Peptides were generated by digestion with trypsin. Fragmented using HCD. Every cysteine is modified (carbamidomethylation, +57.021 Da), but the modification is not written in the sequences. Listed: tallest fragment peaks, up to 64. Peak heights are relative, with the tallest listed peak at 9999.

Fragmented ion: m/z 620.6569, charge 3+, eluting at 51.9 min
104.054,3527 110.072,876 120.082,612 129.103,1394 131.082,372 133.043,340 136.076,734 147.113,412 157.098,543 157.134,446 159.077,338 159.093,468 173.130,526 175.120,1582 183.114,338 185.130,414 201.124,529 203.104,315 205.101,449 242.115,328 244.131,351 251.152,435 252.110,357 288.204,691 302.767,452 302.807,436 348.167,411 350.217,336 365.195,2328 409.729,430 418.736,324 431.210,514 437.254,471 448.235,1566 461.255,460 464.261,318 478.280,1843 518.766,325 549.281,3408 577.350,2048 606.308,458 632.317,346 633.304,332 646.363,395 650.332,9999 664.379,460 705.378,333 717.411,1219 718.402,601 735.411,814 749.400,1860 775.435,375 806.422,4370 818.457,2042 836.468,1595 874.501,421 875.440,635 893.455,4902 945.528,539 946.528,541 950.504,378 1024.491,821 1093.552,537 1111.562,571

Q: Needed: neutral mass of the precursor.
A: From (m/z − 1.00728) × 3 we get 1858.949 Da.

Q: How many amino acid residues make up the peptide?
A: Length: 17 residues.

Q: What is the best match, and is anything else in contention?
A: LNHLVSATMSGVTTCLR [confident]

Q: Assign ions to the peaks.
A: {"y(1)": 175.120, "y(2)": 288.204, "y(3)": 448.235, "y(4)": 549.281, "y(5)": 650.332, "y(6)": 749.400, "y(7)": 806.422, "y(8)": 893.455, "y(9)": 1024.491, "b(3)": 365.195, "b(4)": 478.280, "b(5)": 577.350, "b(6)": 664.379, "b(7)": 735.411, "b(8)": 836.468, "b(8)^2": 418.736, "b(11)": 1111.562, "y(3)-17": 431.210, "y(5)-18": 632.317, "y(5)-17": 633.304, "y(8)-18": 875.440, "b(3)-17": 348.167, "b(4)-17": 461.255, "b(6)-18": 646.363, "b(7)-18": 717.411, "b(8)-18": 818.457, "b(8)-18^2": 409.729, "b(10)-18^2": 518.766, "b(11)-18": 1093.552, "internal-GV-28": 129.103, "internal-SA-28": 131.082, "internal-GV": 157.098, "internal-SA": 159.077, "internal-VT-28": 173.130, "internal-VT-18": 183.114, "internal-VT": 201.124, "internal-TT": 203.104, "internal-SGV": 244.131, "internal-HL": 251.152, "internal-NH": 252.110, "internal-HLV": 350.217, "internal-HLVS": 437.254, "internal-NHLV": 464.261, "immonium M": 104.054, "immonium H": 110.072, "immonium C(cam)": 133.043}